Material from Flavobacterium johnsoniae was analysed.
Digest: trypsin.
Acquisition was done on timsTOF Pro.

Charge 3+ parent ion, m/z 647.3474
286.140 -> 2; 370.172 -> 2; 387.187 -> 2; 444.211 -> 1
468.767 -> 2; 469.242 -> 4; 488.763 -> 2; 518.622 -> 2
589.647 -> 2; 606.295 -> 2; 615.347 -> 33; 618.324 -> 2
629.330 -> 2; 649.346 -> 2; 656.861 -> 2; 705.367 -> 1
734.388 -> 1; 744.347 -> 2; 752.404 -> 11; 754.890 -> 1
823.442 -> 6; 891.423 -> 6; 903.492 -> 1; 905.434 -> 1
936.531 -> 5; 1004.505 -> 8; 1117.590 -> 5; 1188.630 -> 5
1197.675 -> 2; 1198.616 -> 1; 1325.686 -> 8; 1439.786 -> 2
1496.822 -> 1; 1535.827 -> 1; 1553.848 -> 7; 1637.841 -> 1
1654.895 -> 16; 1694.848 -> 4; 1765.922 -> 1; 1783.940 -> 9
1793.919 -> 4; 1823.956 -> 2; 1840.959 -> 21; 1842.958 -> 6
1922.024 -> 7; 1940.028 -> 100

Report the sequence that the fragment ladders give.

Given a precursor m/z of 647.3474 and a charge of 3+, the neutral mass equals 1939.020 Da.

The y-ion series, read from the C-terminus, with a start of 19.018 (water plus a proton):
y? 615.347: +596.329 = a stretch of undetermined residues
y? 752.404: +137.057 = H
y? 823.442: +71.038 = A
y? 936.531: +113.089 = L/I
y? 1439.786: +503.255 = a stretch of undetermined residues
y? 1496.822: +57.036 = G
y? 1553.848: +57.026 = G
y? 1654.895: +101.047 = T
y? 1783.940: +129.045 = E
y? 1840.959: +57.019 = G
How far from the last y ion to MH+? 99.07 = V

b series from the N-terminal end, starting value H+ (1.007):
b? 286.140: +285.133 = a gap that fits E + R, or V + W (order open)
b? 387.187: +101.047 = T
b? 444.211: +57.024 = G
b? 629.330: +185.119 = a gap that fits G + K (order open)
b? 744.347: +115.017 = D
b? 891.423: +147.076 = F
b? 1004.505: +113.082 = L/I
b? 1117.590: +113.085 = L/I
b? 1188.630: +71.040 = A
b? 1325.686: +137.056 = H
b? 1694.848: +369.162 = a stretch of undetermined residues
b? 1793.919: +99.071 = V
MH+ - H2O - last b ion: 128.10 = K

The complement of y 1439.786 lies 128.08 from b 629.330: K

Sequence with mass gaps: VGETGGKDFLLAH[369.162 Da]VK. L = Leu or Ile.

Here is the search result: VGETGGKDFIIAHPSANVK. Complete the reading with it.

The gap of 369.162 is PSAN, calculated 369.165.
The whole peptide comes to 1939.016 Da, against 1939.020 measured.

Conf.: very high
Fragment annotation: 286.14: b3+; 370.17: internal PSAN; 387.19: b4+; 444.21: b5+; 468.77: y9++; 469.24: internal PSANV; 615.35: y6+; 629.33: b7+; 734.39: y7-H2O+; 744.35: b8+; 752.40: y7+; 823.44: y8+; 891.42: b9+; 936.53: y9+; 1004.51: b10+; 1117.59: b11+; 1188.63: b12+; 1325.69: b13+; 1439.79: y13+; 1496.82: y14+; 1535.83: y15-H2O+; 1553.85: y15+; 1654.90: y16+; 1694.85: b17+; 1765.92: y17-H2O+; 1783.94: y17+; 1793.92: b18+; 1840.96: y18+; 1940.03: parent+